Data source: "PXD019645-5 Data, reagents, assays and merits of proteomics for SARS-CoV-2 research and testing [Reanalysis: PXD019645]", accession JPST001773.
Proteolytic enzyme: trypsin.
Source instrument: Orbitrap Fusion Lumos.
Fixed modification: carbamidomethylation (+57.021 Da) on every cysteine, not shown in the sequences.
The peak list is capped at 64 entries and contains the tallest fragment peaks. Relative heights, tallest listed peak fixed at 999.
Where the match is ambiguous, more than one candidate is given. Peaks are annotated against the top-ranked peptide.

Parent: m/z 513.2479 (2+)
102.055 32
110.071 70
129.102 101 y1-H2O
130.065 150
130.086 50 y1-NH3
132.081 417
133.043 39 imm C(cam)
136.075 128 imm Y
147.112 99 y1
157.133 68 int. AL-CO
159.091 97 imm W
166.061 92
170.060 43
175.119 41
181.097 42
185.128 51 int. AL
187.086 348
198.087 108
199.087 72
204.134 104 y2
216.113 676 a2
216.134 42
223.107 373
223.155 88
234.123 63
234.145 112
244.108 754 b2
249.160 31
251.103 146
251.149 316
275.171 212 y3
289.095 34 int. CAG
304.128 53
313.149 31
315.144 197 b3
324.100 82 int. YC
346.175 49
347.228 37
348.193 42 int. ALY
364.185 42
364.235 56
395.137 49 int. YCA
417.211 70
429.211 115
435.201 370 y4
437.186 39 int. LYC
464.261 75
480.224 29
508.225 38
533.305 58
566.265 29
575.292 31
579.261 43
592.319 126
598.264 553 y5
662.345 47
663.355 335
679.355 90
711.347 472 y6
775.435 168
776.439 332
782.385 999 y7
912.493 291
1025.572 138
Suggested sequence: GWALYCAGK [confident]
Modifications: only the fixed ones; Molecular formula: C47H68N12O12S; Calculated mass: 1024.4800 Da; Precursor mass error: +1.2 ppm; Backbone bonds with an ion: 7 of 8